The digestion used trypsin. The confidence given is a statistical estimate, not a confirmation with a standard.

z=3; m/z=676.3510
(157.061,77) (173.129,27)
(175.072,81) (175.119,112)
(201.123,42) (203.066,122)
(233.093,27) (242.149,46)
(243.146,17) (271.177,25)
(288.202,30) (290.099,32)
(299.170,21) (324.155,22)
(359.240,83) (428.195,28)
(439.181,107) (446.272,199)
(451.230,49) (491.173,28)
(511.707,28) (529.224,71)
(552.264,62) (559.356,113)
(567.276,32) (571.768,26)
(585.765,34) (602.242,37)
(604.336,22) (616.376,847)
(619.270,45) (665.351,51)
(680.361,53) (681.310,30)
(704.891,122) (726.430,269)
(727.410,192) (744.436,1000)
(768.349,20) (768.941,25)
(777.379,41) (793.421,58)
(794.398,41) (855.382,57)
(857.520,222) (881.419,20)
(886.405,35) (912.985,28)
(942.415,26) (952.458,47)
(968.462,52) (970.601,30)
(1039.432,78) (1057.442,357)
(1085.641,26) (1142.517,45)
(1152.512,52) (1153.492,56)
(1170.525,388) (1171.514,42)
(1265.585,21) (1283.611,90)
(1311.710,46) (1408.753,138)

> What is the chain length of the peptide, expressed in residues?
The peptide has 19 residues.

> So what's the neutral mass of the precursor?
2026.031 Da, calculated as (m/z − 1.00728) × 3.

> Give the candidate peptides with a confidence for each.
SDSSNKPPEDLIQGLSALR (prob. 99%)

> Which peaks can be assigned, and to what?
| m/z | ion |
|---|---|
| 173.13 | internal LS-CO |
| 175.07 | a2+ |
| 175.12 | y1+ |
| 201.12 | internal LS |
| 203.07 | b2+ |
| 242.15 | internal IQ |
| 243.15 | internal NK |
| 271.18 | y2-NH3+ |
| 288.20 | y2+ |
| 290.10 | b3+ |
| 299.17 | internal IQG |
| 324.16 | internal PPE |
| 359.24 | y3+ |
| 439.18 | internal PPED |
| 446.27 | y4+ |
| 491.17 | b5+ |
| 529.22 | b10++ |
| 552.26 | internal PPEDL |
| 559.36 | y5+ |
| 585.77 | b11++ |
| 602.24 | b6-NH3+ |
| 616.38 | y6+ |
| 619.27 | b6+ |
| 665.35 | internal PPEDLI |
| 704.89 | y13++ |
| 726.43 | y7-H2O+ |
| 727.41 | y7-NH3+ |
| 744.44 | y7+ |
| 768.94 | y14++ |
| 857.52 | y8+ |
| 912.99 | y17++ |
| 942.42 | b9+ |
| 970.60 | y9+ |
| 1039.43 | b10-H2O+ |
| 1057.44 | b10+ |
| 1152.51 | b11-H2O+ |
| 1153.49 | b11-NH3+ |
| 1170.53 | b11+ |
| 1283.61 | b12+ |

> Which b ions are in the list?
b2, b3, b5, b6, b9, b10, b11 and b12.

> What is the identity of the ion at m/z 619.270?
m/z 619.270 is identified as b6+, representing the first 6 residues (SDSSNK), charge 1+.

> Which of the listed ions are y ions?
y1, y2, y3, y4, y5, y6, y7, y8, y9, y13, y14 and y17.

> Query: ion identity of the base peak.
m/z 744.436 represents y7+, namely the last 7 residues (QGLSALR), charge 1+.